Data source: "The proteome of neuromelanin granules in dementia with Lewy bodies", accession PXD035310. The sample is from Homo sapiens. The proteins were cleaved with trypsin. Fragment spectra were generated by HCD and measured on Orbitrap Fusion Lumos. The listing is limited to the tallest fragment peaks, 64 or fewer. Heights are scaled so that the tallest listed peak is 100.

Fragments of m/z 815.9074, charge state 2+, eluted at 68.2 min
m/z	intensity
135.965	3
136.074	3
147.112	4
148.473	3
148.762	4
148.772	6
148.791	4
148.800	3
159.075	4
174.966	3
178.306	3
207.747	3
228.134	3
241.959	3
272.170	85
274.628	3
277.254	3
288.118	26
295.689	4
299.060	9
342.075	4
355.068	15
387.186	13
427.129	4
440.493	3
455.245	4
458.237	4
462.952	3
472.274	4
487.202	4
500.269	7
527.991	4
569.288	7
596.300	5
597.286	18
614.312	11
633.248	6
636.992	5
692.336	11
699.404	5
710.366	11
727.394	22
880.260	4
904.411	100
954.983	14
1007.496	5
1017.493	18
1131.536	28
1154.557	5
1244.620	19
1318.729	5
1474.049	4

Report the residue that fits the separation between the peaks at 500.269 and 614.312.
The gap equals 114.043 and corresponds to asparagine (N), which has a residue mass of 114.043.

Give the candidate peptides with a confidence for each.
TGEVLNIPDAYADPR (prob. 0.99)

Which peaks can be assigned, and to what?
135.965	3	n/a
136.074	3	imm. Y
147.112	4	n/a
148.473	3	n/a
148.762	4	n/a
148.772	6	n/a
148.791	4	n/a
148.800	3	n/a
159.075	4	b2
174.966	3	n/a
178.306	3	n/a
207.747	3	n/a
228.134	3	internal-LN
241.959	3	n/a
272.170	85	y2
274.628	3	n/a
277.254	3	n/a
288.118	26	b3
295.689	4	n/a
299.060	9	n/a
342.075	4	n/a
355.068	15	n/a
387.186	13	b4
427.129	4	n/a
440.493	3	n/a
455.245	4	n/a
458.237	4	y4
462.952	3	n/a
472.274	4	a5
487.202	4	n/a
500.269	7	b5
527.991	4	n/a
569.288	7	n/a
596.300	5	b6-H2O
597.286	18	b6-NH3
614.312	11	b6
633.248	6	internal-PDAYAD
636.992	5	n/a
692.336	11	y6
699.404	5	a7
710.366	11	b7-NH3
727.394	22	b7
880.260	4	n/a
904.411	100	y8
954.983	14	n/a
1007.496	5	n/a
1017.493	18	y9
1131.536	28	y10
1154.557	5	n/a
1244.620	19	b12
1318.729	5	n/a
1474.049	4	n/a

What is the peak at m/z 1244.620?
The signal at m/z 1244.620 corresponds to b12, namely the first 12 residues (TGEVLNIPDAYA), charge 1+.

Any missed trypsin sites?
None.